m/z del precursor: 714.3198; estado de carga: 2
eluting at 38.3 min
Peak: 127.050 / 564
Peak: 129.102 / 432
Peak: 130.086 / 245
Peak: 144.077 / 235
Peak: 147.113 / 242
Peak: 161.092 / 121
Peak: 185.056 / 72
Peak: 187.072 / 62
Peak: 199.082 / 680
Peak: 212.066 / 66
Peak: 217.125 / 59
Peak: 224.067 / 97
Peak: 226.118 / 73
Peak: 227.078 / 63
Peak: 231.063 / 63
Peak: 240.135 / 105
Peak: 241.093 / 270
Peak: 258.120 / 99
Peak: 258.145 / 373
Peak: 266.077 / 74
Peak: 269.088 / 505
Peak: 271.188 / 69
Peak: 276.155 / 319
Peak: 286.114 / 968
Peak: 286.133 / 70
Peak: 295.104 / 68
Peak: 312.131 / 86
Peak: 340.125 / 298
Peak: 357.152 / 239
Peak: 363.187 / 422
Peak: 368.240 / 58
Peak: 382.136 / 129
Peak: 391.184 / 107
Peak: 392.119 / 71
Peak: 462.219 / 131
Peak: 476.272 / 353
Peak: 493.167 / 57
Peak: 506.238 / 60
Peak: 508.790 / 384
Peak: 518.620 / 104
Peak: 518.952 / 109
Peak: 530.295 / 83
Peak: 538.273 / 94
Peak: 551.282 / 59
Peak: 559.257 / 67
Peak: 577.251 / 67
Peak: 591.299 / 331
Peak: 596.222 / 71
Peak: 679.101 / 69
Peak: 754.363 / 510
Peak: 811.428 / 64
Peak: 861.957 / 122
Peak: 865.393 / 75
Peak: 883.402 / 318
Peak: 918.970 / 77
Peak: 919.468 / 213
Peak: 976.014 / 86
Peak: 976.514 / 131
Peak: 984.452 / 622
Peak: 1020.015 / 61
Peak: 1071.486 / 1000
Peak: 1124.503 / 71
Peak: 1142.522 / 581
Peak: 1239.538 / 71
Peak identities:
147.113  y1 +K
276.155  y2 +E
363.187  y3 +S
476.272  y4 +L
591.299  y5 +D
754.363  y6 +Y
883.402  y7 +E
984.452  y8 +T
1071.486  y9 +S
1142.522  y10 +A
286.114  b2 +(cam)-NN
357.152  b3 +A
129.102  y1-H2O
130.086  y1-NH3
258.145  y2-H2O
865.393  y7-H2O
1124.503  y10-H2O
1239.538  y11-NH3
269.088  b2-NH3
340.125  b3-NH3
144.077  a1
258.120  a2
Shortlist:
* (cam)-NNASTEYDLSEK, probability 65%
* other, probability 35%

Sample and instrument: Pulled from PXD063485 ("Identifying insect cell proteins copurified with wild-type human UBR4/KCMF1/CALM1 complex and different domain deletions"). Sample: Trichoplusia ni. Experimental condition: strain: High Five cells; material: purified recombinant human UBR4/KCMF1/CALM1 complex with copurified insect proteins; extract: HisTrap affinity and size-exclusion purification. Protein cleavage by trypsin. Precursors were fragmented using HCD; instrument: Orbitrap Exploris 480.